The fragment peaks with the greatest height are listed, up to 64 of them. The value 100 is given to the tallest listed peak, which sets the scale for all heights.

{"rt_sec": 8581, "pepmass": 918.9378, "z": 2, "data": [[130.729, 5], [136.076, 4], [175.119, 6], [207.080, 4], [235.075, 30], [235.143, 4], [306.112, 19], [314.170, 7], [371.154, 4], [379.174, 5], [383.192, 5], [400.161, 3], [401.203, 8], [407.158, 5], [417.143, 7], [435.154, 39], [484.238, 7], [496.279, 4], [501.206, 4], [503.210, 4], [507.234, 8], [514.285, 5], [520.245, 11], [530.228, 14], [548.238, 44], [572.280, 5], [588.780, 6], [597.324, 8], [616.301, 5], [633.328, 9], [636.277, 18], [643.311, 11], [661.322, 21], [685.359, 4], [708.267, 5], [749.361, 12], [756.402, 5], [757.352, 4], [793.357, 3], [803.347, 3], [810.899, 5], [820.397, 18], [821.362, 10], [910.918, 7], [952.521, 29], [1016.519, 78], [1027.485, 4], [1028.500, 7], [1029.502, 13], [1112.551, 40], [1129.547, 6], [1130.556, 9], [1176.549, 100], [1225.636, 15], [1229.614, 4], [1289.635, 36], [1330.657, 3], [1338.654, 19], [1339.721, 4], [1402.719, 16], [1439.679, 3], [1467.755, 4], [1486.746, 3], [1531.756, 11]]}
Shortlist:
#1 M(+15.99)SAELIC(+57.02)PVAIEQGM(+15.99)R | 0.99
Modified residues: oxidation on M1, carbamidomethylation on C7 and oxidation on M15; Formula: C75H129N21O26S3; Calculated monoisotopic mass: 1835.8580 Da; Cleavages seen: 12 of 15; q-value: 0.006
Peaks accounted for: y1 = 175.119 | a2 = 207.080 | b2 = 235.075 | b3 = 306.112 | int. AEL = 314.170 | b4-CH4SO = 371.154 | y3 = 379.174 | int. SAEL = 401.203 | a4 = 407.158 | b4-H2O = 417.143 | b4 = 435.154 | b5-CH4SO = 484.238 | y4 = 507.234 | a5 = 520.245 | b5-H2O = 530.228 | b5 = 548.238 | y5-CH4SO = 572.280 | y10++ = 588.780 | b6-CH4SO = 597.324 | a6 = 633.328 | y5 = 636.277 | b6-H2O = 643.311 | b6 = 661.322 | y6-CH4SO = 685.359 | y6 = 749.361 | y7-CH4SO = 756.402 | b7-CH4SO = 757.352 | b7-H2O = 803.347 | y7 = 820.397 | y9-CH4SO = 952.521 | y9 = 1016.519 | y10-CH4SO = 1112.551 | y10 = 1176.549 | y11-CH4SO = 1225.636 | y11 = 1289.635 | y12 = 1402.719 | y13-CH4SO = 1467.755 | y13 = 1531.756

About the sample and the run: Cleaved with trypsin. Acquisition details: instrument Q Exactive, fragmentation HCD.